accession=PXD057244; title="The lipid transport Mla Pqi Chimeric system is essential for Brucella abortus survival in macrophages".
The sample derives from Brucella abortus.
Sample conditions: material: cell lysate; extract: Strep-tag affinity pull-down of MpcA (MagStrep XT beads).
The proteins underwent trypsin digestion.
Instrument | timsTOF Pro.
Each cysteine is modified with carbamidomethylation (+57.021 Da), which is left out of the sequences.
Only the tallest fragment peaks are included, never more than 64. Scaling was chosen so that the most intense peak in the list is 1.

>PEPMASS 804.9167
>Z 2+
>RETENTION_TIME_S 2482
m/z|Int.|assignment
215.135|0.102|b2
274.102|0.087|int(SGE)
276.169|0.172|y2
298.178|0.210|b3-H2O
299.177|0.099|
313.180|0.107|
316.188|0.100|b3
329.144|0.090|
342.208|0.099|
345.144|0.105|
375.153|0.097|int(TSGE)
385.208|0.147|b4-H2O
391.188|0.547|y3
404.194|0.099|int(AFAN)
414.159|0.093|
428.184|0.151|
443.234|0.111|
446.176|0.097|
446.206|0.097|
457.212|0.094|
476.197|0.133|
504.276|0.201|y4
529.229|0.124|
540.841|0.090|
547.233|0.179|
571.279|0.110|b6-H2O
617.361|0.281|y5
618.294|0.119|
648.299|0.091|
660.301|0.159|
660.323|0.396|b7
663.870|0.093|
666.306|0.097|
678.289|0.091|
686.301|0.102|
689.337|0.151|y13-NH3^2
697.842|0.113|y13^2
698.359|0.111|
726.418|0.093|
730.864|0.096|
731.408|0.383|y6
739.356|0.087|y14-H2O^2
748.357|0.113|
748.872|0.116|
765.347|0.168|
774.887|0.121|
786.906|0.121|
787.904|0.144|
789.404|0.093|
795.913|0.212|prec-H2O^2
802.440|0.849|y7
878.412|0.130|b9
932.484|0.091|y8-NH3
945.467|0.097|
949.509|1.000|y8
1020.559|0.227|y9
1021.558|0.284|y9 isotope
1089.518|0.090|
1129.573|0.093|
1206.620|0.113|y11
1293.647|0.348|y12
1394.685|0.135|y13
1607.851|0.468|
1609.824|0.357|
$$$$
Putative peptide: ITTSGEAFANLLDTR
Certainty: 0.99
Modified residues: none
Calculated monoisotopic mass: 1607.8155 Da
Precursor mass error: +2.1 ppm
Explained intensity: 59%
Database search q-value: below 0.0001
From protein: Kinesin (BruAb1_1029, Q57DA5)
Taxon: Brucella abortus
Observed mass: 1607.819 Da
Order not shown by the fragments: I1-T2, G5-E6, T14-R15